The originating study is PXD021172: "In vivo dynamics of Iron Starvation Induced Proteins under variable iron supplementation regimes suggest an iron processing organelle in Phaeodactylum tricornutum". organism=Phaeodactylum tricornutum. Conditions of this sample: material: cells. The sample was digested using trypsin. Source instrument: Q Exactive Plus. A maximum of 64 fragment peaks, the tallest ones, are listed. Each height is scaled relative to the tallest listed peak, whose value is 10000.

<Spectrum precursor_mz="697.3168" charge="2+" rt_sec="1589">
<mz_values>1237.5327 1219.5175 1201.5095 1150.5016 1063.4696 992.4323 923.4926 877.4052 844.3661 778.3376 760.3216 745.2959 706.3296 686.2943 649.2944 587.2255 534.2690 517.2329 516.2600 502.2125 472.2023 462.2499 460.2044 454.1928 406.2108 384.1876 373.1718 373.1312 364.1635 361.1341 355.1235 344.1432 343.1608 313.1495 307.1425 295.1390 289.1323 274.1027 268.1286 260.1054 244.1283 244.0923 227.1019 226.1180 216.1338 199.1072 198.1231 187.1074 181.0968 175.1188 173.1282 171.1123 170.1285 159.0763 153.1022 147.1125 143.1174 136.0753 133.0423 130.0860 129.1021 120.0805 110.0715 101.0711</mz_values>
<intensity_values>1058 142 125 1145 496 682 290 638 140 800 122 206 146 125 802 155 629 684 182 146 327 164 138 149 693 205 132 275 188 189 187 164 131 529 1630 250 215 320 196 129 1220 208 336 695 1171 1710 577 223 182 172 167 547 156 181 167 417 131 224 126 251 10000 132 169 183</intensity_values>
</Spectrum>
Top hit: (+57.02)-VSSADVEDQVC(+57.02)K
P(correct): 0.85
Competing matches: something unlisted, 0.15
Modifications: carbamidomethylation on the N-terminus and carbamidomethylation on C11
Elemental formula: C55H92N16O24S
Theoretical neutral mass: 1392.6191 Da
Backbone bonds with an ion: 11 of 11
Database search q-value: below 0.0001
Source protein: Small ribosomal subunit protein uS15 N-terminal domain-containing protein (PTTT1_LOCUS1307, A0A8J9SX59)
Taxon: Phaeodactylum tricornutum
Order taken from the database: none
Annotated peaks:
147.1125: y1 +K
307.1425: y2 +C(+57.02)
406.2108: y3 +V
534.2690: y4 +Q
649.2944: y5 +D
778.3376: y6 +E
877.4052: y7 +V
992.4323: y8 +D
1063.4696: y9 +A
1150.5016: y10 +S
1237.5327: y11 +S
244.1283: b2 +(+57.02)-VS
130.0860: y1-NH3
289.1323: y2-H2O
516.2600: y4-H2O
760.3216: y6-H2O
1219.5175: y11-H2O
226.1180: b2-H2O
313.1495: b3-H2O
384.1876: b4-H2O
129.1021: a1
216.1338: a2
159.0763: internal SA
244.0923: internal DQ
260.1054: internal VC(+57.02)
274.1027: internal SAD
343.1608: internal DQV
344.1432: internal DVE
355.1235: internal EDQ-H2O
361.1341: internal SSAD
373.1312: internal EDQ
373.1718: internal SADV
472.2023: internal VEDQ
101.0711: immonium Q
133.0423: immonium C(cam)